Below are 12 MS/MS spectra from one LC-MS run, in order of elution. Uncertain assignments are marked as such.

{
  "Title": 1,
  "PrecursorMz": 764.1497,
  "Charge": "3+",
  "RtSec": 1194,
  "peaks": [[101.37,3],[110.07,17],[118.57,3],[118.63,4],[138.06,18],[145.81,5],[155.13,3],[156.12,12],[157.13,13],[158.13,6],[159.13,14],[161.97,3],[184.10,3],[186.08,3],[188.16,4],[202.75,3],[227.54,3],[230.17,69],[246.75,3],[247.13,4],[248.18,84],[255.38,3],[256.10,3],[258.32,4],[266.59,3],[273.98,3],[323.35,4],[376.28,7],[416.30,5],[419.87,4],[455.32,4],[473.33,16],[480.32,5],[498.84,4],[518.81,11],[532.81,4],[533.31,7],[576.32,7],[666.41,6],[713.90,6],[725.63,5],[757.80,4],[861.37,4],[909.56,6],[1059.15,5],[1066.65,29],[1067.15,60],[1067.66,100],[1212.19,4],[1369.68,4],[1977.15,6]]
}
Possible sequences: no reliable match
Precursor neutral mass: 2289.427 Da

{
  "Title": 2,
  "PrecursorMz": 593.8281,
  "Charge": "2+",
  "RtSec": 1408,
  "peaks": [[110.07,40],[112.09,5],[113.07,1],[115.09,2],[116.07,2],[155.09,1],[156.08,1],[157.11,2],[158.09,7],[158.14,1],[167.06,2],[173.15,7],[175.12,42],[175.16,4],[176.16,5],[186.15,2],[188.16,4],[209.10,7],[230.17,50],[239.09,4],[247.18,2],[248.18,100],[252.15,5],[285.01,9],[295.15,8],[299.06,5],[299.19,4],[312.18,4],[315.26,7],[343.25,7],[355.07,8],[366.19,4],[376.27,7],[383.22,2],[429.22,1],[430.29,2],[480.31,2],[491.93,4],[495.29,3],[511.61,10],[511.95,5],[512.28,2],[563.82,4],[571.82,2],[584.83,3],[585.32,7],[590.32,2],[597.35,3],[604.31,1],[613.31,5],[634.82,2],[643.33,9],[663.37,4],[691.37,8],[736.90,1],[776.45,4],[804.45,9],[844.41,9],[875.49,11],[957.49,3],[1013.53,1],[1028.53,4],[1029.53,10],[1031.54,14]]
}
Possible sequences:
1. [+229.1629]-ISC[+57.0215]TIAHR (confidence 0.95)
Matched intensity: 47%
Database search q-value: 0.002
Protein's organism: Oreochromis niloticus
Precursor neutral mass: 1185.642 Da
Explained peaks:
175.12	y1+
312.18	y2+
383.22	y3+
597.35	y5+
844.41	y7+
343.25	b1+
430.29	b2+
590.32	b3+
691.37	b4+
804.45	b5+
875.49	b6+
157.11	y1-H2O+
158.09	y1-NH3+
295.15	y2-NH3+
366.19	y3-NH3+
315.26	a1+
663.37	a4+
776.45	a5+
584.83	precursor-H2O++
585.32	precursor-NH3++
110.07	immonium H
112.09	immonium R-NH3
230.17	cleaved tag

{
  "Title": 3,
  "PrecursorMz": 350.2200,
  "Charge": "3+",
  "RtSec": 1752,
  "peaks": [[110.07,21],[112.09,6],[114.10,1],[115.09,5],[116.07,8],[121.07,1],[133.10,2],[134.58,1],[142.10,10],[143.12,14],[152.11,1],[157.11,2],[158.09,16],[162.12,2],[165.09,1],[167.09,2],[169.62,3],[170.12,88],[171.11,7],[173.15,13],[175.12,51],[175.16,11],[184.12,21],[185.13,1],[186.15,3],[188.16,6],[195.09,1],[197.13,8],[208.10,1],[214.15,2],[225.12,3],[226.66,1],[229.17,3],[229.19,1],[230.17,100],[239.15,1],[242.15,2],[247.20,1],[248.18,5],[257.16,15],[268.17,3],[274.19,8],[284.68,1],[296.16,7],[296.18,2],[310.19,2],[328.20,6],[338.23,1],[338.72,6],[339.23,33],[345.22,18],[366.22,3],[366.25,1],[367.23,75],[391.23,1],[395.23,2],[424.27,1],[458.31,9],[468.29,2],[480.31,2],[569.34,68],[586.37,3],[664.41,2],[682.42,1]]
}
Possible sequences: no confident match
Precursor neutral mass: 1047.638 Da

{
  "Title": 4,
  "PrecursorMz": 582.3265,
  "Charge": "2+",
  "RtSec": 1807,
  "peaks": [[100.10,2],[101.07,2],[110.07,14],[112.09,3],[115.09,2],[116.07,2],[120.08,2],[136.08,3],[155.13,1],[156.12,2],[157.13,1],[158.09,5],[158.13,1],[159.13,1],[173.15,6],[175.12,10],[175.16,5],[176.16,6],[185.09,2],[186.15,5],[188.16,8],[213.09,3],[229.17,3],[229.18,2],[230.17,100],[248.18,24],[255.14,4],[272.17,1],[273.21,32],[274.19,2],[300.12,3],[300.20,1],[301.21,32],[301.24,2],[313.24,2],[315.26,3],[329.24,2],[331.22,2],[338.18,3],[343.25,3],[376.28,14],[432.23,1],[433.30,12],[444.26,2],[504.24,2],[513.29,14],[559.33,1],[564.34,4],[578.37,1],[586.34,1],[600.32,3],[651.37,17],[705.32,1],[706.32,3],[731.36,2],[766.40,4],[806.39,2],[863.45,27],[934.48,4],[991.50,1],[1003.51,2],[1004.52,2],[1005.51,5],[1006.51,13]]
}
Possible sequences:
1. [+229.1629]-APDSMGK[+229.1629] (confidence 0.95)
Matched intensity: 59%
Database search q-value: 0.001
Protein's organism: Oreochromis niloticus
Precursor neutral mass: 1162.638 Da
Explained peaks:
376.28	y1+
433.30	y2+
564.34	y3+
651.37	y4+
766.40	y5+
863.45	y6+
432.23	y6++
301.21	b1+
513.29	b3+
600.32	b4+
731.36	b5+
273.21	a1+
300.12	int. PDS
230.17	cleaved tag

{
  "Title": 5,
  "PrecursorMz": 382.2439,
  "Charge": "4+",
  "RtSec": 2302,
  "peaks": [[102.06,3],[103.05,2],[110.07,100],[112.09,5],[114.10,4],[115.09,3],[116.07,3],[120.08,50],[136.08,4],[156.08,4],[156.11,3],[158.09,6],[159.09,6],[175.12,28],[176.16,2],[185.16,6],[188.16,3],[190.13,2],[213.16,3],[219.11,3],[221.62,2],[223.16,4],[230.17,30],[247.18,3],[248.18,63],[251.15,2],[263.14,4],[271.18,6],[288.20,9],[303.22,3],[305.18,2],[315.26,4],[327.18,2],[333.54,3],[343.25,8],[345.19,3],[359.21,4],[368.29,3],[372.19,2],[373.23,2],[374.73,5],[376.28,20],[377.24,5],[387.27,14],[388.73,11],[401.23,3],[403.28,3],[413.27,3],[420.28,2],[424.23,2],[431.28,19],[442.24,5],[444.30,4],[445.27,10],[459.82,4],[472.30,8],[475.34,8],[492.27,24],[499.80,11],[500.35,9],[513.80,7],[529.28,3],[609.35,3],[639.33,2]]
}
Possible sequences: no peptide assigned
Precursor neutral mass: 1524.946 Da

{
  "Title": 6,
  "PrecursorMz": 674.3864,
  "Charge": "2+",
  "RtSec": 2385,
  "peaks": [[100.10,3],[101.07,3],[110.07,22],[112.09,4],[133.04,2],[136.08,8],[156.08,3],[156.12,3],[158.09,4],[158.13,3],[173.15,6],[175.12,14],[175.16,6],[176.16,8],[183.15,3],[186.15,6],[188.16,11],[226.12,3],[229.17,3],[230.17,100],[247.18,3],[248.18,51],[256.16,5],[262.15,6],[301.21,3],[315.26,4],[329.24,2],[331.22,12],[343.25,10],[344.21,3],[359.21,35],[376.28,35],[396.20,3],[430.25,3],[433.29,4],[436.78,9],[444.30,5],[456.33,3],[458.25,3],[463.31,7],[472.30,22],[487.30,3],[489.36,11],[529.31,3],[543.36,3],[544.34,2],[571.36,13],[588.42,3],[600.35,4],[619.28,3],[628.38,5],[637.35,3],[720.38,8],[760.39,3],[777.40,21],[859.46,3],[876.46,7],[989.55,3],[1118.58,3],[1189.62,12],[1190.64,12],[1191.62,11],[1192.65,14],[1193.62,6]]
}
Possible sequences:
1. [+229.1629]-ELVGPC[+57.0215]SK[+229.1629] (confidence 0.75)
2. another sequence or form (confidence 0.25)
Precursor neutral mass: 1346.758 Da
Explained peaks:
376.28	y1+
463.31	y2+
720.38	y4+
777.40	y5+
359.21	b1+
472.30	b2+
571.36	b3+
628.38	b4+
760.39	y5-NH3+
859.46	y6-NH3+
331.22	a1+
444.30	a2+
543.36	a3+
133.04	immonium C(cam)
230.17	cleaved tag

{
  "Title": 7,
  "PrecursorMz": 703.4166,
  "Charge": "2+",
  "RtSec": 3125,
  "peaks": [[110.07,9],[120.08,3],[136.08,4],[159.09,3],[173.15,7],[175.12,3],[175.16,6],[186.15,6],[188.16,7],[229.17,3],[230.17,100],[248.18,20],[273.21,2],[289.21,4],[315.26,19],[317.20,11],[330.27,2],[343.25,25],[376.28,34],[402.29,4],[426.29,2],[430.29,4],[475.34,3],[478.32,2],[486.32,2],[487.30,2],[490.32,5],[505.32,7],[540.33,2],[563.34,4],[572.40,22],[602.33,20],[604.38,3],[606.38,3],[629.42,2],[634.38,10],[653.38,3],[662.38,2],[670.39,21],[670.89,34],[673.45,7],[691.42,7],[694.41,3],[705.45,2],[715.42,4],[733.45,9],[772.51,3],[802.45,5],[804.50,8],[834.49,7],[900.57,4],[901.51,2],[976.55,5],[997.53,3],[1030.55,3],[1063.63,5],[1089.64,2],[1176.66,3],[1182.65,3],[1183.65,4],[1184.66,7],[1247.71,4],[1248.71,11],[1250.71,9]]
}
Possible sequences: no reliable match
Precursor neutral mass: 1404.819 Da

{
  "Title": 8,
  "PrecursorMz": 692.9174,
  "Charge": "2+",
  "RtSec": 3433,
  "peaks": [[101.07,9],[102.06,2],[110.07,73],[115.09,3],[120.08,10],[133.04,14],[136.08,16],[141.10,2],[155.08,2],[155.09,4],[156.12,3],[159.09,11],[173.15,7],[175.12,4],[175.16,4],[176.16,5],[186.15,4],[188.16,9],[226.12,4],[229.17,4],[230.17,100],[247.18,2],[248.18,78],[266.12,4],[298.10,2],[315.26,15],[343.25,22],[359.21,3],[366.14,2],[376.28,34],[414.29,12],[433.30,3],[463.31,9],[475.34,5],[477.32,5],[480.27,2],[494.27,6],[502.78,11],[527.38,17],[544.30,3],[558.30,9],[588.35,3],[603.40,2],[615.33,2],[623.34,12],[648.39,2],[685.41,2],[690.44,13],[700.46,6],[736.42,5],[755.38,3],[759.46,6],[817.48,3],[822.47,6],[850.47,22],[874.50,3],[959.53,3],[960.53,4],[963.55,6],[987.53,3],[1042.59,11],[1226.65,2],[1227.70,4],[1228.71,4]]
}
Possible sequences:
1. [+229.1629]-LPAGPGWTK[+229.1629] (confidence 0.60)
2. another sequence or form (confidence 0.40)
Precursor neutral mass: 1383.820 Da
Explained peaks:
376.28	y1+
477.32	y2+
817.48	y5+
874.50	y6+
1042.59	y8+
343.25	b1+
315.26	a1+
159.09	immonium W
230.17	cleaved tag

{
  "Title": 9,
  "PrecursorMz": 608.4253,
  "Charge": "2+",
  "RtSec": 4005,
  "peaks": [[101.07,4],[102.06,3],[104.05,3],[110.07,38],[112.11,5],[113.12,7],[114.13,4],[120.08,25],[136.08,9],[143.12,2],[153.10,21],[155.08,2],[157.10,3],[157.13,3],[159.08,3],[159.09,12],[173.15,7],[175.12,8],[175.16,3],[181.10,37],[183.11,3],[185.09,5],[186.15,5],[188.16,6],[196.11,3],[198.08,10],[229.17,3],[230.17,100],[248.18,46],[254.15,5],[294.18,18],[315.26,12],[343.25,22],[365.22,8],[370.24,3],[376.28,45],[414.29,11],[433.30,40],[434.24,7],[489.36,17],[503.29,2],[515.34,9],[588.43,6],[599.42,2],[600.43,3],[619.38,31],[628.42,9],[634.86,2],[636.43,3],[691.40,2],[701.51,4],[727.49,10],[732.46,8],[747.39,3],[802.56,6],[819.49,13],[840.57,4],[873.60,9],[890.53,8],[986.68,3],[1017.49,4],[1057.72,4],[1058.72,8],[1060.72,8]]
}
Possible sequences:
1. [+229.1629]-LATLVLK[+229.1629] (confidence 0.90)
Matched intensity: 37%
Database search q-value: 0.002
Protein's organism: Oreochromis niloticus
Precursor neutral mass: 1214.836 Da
Explained peaks:
376.28	y1+
489.36	y2+
588.43	y3+
701.51	y4+
802.56	y5+
873.60	y6+
343.25	b1+
414.29	b2+
515.34	b3+
628.42	b4+
727.49	b5+
840.57	b6+
315.26	a1+
600.43	a4+
599.42	precursor-H2O++
230.17	cleaved tag

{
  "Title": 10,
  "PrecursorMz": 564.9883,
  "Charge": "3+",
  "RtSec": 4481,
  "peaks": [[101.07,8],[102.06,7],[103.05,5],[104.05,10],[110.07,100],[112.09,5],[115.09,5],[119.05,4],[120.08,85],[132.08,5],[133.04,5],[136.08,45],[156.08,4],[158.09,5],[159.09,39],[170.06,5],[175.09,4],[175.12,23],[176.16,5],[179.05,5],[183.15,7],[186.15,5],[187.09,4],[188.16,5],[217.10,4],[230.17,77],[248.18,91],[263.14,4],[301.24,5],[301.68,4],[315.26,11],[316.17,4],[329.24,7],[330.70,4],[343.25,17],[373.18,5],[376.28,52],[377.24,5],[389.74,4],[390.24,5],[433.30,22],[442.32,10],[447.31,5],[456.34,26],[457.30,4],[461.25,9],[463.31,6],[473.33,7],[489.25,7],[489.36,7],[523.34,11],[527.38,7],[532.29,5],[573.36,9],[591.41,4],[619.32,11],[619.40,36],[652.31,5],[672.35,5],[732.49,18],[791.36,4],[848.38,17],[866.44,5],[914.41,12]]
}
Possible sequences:
1. [+229.1629]-ILYIIGGDSAANTR (confidence 0.99)
Matched intensity: 34%
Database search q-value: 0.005
Protein's organism: Oreochromis niloticus
Precursor neutral mass: 1691.943 Da
Explained peaks:
175.12	y1+
461.25	y4+
532.29	y5+
619.32	y6+
791.36	y8+
848.38	y9+
343.25	b1+
456.34	b2+
619.40	b3+
732.49	b4+
158.09	y1-NH3+
373.18	y3-NH3+
315.26	a1+
591.41	a3+
112.09	immonium R-NH3
136.08	immonium Y
230.17	cleaved tag

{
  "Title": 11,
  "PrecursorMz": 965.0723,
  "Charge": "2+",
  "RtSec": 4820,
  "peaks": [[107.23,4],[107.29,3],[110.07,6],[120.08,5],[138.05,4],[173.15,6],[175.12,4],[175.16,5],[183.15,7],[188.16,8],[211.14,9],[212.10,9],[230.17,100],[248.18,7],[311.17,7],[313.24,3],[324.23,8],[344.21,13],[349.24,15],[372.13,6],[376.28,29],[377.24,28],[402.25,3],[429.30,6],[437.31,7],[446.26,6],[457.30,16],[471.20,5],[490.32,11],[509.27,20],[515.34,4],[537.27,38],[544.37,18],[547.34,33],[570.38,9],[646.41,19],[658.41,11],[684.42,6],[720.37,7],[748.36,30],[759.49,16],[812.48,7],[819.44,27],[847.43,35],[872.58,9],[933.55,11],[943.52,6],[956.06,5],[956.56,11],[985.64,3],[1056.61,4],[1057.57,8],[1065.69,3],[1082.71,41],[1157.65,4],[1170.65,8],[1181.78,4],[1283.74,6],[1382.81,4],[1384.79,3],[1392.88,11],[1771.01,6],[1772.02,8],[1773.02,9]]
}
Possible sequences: not identified
Precursor neutral mass: 1928.130 Da

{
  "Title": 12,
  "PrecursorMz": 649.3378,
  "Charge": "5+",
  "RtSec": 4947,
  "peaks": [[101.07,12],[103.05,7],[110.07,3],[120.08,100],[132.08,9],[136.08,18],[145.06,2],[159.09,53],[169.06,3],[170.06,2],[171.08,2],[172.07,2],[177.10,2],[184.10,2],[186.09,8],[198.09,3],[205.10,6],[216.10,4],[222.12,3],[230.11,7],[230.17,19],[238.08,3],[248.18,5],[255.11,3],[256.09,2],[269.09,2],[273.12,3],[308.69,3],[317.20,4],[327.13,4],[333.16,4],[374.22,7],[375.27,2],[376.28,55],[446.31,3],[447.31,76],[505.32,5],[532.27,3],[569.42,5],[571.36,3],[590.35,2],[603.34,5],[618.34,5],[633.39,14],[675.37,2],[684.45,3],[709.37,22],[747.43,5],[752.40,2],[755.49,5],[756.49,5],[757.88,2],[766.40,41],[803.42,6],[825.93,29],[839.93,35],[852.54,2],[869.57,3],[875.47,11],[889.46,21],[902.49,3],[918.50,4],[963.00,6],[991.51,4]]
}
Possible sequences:
1. [+229.1629]-SGPFGQVFRPDNFVFGEEHGRDLLHR (confidence 0.95)
Matched intensity: 44%
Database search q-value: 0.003
Protein's organism: Oreochromis niloticus
Precursor neutral mass: 3241.653 Da
Explained peaks:
317.20	b1+
374.22	b2+
618.34	b4+
675.37	b5+
803.42	b6+
902.49	b7+
603.34	b9++
709.37	b11++
766.40	b12++
839.93	b13++
889.46	b14++
963.00	b15++
991.51	b16++
757.88	b12-NH3++
590.35	a4+
327.13	int. PDN
333.16	int. FGQ
101.07	immonium Q
110.07	immonium H
120.08	immonium F
230.17	cleaved tag

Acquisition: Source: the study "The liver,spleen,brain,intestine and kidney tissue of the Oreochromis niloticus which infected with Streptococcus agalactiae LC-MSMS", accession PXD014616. The sample comes from Oreochromis niloticus niloticus. Tissue lysis in urea/SDS, reduction, alkylation, trypsin digestion, TMT labelling, pooling, high-pH reversed-phase fractionation, then nanoLC C18 with Q Exactive MS/MS (m/z 350-1300). Sample details: fraction: 10. The protease here was trypsin. Instrument: Q Exactive, HCD.